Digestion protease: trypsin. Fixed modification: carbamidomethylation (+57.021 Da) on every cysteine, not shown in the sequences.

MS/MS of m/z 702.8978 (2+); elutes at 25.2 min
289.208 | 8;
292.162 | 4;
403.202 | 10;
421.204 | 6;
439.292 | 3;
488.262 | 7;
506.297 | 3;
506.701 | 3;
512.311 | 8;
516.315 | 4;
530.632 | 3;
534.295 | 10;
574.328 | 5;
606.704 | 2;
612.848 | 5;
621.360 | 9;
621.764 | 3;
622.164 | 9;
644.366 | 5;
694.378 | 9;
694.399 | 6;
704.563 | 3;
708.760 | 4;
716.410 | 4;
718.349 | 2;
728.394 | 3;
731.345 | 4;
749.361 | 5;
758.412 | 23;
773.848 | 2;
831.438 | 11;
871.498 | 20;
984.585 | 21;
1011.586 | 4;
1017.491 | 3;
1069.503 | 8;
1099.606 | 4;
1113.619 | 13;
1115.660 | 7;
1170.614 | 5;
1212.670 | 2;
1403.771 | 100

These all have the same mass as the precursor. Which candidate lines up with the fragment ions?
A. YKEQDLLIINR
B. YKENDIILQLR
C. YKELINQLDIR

C

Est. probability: 0.99
Fragment matches: 292.162: b2 | 403.202: b3-H2O | 421.204: b3 | 506.297: a4 | 516.315: y4 | 534.295: b4 | 612.848: y10-NH3 2+ | 621.360: y10 2+ | 644.366: y5 | 694.378: prec-NH3 2+ | 758.412: y6 | 871.498: y7 | 984.585: y8 | 1113.619: y9 | 1212.670: b10-H2O